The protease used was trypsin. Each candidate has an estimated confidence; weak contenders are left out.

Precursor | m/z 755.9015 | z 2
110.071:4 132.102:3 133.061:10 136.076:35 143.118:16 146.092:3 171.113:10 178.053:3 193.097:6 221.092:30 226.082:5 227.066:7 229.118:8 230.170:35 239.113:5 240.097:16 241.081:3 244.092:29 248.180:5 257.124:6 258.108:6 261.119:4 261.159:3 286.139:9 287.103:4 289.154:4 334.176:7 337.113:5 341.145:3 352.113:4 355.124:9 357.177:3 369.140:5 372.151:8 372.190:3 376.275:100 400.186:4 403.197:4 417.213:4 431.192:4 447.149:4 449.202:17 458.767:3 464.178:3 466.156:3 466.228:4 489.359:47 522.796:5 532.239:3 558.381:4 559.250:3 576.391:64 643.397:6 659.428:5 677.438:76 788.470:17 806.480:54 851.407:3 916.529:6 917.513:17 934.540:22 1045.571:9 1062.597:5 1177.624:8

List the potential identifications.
{"YGIDQQETSLK(tmt)": "99%"}

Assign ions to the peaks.
y1	376.275
y2	489.359
y3	576.391
y4	677.438
y5	806.480
y6	934.540
y7	1062.597
y8	1177.624
b2	221.092
b3	334.176
b4	449.202
y3-H2O	558.381
y4-H2O	659.428
y5-H2O	788.470
y6-H2O	916.529
y6-NH3	917.513
y6-H2O²⁺	458.767
y7-NH3	1045.571
y7-H2O²⁺	522.796
b4-H2O	431.192
b5-H2O	559.250
a2	193.097
internal-GI-CO	143.118
internal-GI	171.113
internal-ID	229.118
internal-QE-H2O	240.097
internal-DQ	244.092
internal-QQ	257.124
internal-QE	258.108
internal-GID	286.139
internal-IDQ	357.177
internal-DQQ	372.151
immonium Y	136.076
tag ion	230.170

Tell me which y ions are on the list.
y1, y2, y3, y4, y5, y6, y7 and y8.

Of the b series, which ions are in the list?
b2, b3 and b4.

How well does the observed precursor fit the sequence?
m/z (calc) = 755.9012; error = +0.4 ppm.